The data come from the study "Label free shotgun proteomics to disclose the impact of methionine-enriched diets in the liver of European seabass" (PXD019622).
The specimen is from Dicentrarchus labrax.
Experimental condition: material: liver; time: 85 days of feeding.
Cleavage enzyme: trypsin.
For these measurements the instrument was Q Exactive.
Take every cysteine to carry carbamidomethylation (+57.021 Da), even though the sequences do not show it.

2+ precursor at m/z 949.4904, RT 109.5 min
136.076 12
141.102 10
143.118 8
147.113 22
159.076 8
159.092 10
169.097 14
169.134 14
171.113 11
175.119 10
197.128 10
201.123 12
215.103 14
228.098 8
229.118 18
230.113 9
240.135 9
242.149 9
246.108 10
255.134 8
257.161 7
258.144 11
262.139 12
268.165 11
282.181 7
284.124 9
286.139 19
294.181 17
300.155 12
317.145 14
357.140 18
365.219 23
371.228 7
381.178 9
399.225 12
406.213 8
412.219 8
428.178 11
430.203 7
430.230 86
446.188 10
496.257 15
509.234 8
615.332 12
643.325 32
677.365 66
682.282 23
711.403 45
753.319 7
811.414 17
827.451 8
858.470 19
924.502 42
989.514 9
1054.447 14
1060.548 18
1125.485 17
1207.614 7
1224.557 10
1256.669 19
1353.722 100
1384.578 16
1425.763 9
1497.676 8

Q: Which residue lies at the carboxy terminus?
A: The residue is lysine (K).

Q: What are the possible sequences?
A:
* VESSAAPPVAMFPALPADK | 99%

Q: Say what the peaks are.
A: 141.10 [int(AP-CO)], 143.12 [int(VA-CO)], 147.11 [y1], 159.08 [int(SA)], 169.10 [int(AP)], 169.13 [int(PV-CO)], 171.11 [int(VA)], 197.13 [int(PV)], 201.12 [a2], 228.10 [int(SSA-H2O)], 229.12 [b2], 230.11 [int(SAA)], 240.14 [int(AAP)], 246.11 [int(SSA)], 262.14 [y2], 268.17 [int(PVA)], 282.18 [int(PAL)], 284.12 [int(PAD)], 294.18 [int(PPV)], 317.15 [int(SSAA)], 365.22 [int(APPV)], 412.22 [y4-H2O], 430.23 [y4], 496.26 [int(PPVAM)], 643.33 [int(PPVAMF)], 677.37 [y13^2], 711.40 [y7], 858.47 [y8], 989.51 [y9], 1060.55 [y10], 1256.67 [y12], 1353.72 [y13]
Likely co-fragmented peptide: VDAILCVAGGWAGGSCSSK/2 at m/z 947.94, with 215.10 [b2], 286.14 [b3], 399.23 [b4], 682.28 [y7], 753.32 [y8]